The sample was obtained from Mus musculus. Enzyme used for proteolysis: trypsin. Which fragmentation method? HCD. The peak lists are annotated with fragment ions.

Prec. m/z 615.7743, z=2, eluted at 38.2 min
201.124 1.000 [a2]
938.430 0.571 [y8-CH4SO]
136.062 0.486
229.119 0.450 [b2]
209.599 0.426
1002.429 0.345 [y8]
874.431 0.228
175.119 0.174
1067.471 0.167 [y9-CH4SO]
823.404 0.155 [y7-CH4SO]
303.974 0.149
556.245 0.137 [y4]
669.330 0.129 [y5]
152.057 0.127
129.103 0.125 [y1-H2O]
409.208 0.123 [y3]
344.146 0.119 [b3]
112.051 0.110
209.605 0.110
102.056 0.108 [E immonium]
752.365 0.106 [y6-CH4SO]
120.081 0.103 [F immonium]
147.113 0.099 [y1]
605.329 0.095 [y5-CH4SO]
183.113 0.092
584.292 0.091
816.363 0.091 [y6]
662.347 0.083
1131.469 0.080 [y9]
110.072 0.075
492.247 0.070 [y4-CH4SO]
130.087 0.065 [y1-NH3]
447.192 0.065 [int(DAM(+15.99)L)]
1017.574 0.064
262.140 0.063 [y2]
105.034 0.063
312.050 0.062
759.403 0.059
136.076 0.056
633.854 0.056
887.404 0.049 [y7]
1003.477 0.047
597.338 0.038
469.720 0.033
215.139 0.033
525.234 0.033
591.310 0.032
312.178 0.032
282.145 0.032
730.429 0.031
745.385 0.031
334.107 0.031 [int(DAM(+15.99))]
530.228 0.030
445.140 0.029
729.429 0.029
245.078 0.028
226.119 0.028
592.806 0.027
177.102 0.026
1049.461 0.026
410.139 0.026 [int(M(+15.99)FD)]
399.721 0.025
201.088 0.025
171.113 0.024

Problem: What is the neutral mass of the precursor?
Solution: Take the m/z, subtract 1.00728, multiply what remains by 2, and you get 1229.534 Da.

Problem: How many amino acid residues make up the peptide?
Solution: The peptide has 10 residues.

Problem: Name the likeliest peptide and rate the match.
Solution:
#1 VEDAM(+15.99)LM(+15.99)FDK | 0.99

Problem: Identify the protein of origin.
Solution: RNA-binding protein Musashi homolog 2 (Msi2, Q920Q6), residues 136 to 145 (shared; other genes: 1).

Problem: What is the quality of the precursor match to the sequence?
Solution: From the calculated m/z, 615.7727, an error of +2.6 ppm follows.

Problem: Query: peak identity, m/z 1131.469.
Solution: Assignment for m/z 1131.469: y9, i.e. the last 9 residues (EDAMLMFDK), charge 1+.